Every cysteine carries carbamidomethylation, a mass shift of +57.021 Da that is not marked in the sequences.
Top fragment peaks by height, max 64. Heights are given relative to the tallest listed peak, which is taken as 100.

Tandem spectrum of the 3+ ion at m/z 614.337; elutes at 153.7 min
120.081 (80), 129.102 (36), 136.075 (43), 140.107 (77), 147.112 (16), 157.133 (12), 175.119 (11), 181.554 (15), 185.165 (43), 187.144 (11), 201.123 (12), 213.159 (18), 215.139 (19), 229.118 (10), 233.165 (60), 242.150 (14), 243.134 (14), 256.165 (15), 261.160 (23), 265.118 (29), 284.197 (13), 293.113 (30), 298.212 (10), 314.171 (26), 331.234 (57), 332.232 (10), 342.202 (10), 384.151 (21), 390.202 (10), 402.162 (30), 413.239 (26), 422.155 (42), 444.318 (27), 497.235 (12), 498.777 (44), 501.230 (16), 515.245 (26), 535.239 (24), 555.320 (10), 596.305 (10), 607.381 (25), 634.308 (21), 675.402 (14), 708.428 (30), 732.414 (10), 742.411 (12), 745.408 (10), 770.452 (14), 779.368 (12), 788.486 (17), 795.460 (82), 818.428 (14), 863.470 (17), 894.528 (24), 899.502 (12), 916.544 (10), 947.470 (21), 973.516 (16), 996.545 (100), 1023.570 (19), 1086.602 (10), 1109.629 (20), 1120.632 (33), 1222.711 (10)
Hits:
1) YEEIVK(+56.03)EVSTYIK(+56.03)K (0.90)
PTMs: propionylation on K6 and propionylation on K13
Cleavages seen: 12 of 13
Order not shown by the fragments: Y1-E2
Fragment annotation: 129.102 y1-H2O, 136.075 imm. Y, 147.112 y1, 265.118 a2, 293.113 b2, 331.234 y2, 342.202 internal-EIV, 413.239 internal-VK(+56.03)E, 422.155 b3, 444.318 y3, 535.239 b4, 607.381 y4, 634.308 b5, 708.428 y5, 795.460 y6, 818.428 b6, 894.528 y7, 947.470 b7, 1023.570 y8

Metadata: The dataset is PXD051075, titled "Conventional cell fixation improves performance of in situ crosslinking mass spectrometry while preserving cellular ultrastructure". The study's record names Escherichia coli and Homo sapiens. Sample conditions: strain: A549; material: cells; treatment: 4% formaldehyde fixation; dose: 1 mM labeling reagent; time: 30 min labeling; medium: Ham's F-12K with 10% FBS. Protease used: trypsin. MS2 spectra: HCD, acquired on Orbitrap Eclipse.